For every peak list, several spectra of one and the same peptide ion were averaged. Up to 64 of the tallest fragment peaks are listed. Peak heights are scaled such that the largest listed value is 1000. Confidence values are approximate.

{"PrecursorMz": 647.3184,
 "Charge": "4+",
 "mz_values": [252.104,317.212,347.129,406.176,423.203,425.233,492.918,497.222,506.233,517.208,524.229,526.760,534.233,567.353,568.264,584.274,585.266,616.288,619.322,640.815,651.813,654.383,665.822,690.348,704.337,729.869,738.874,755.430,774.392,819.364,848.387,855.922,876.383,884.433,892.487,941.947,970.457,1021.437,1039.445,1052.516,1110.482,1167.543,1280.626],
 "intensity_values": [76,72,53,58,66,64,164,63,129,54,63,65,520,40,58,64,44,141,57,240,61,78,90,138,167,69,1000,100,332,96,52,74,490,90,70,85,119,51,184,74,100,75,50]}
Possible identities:
1. NHPGQIGN[Deamidated]GYAPVLDC[Carbamidomethyl]HTSHIAVK [99%]
Modifications: deamidation on N8 and carbamidomethylation on C16; Theoretical neutral mass: 2585.2445 Da; Matched intensity: 90%; Backbone bonds with an ion: 18 of 23; From protein: Elongation factor 1-alpha (EF1A, Q41803); Organism: Zea mays; Residues the ladder does not order: N1-H2, P3-G4, H20-I21, A22-K24
Peaks accounted for: 317.212 (y(3)); 567.353 (y(5)); 654.383 (y(6)); 755.430 (y(7)); 892.487 (y(8)); 1052.516 (y(9)); 526.760 (y(9)(2+)); 1167.543 (y(10)); 584.274 (y(10)(2+)); 1280.626 (y(11)); 640.815 (y(11)(2+)); 690.348 (y(12)(2+)); 738.874 (y(13)(2+)); 492.918 (y(13)(3+)); 774.392 (y(14)(2+)); 855.922 (y(15)(2+)); 884.433 (y(16)(2+)); 941.947 (y(17)(2+)); 970.457 (y(18)(2+)); 252.104 (b(2)); 406.176 (b(4)); 534.233 (b(5)); 704.337 (b(7)); 819.364 (b(8)); 876.383 (b(9)); 1039.445 (b(10)); 1110.482 (b(11)); 729.869 (y(13)-H2O(2+)); 517.208 (b(5)-NH3); 1021.437 (b(10)-H2O); 506.233 (a(5)); 848.387 (a(9)); 425.233 (internal-PVLD); 568.264 (internal-PGQIGN[Deamidated]); 585.266 (internal-PVLDC[Carbamidomethyl])

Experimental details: Species of origin: Zea mays. Fragmentation by CID.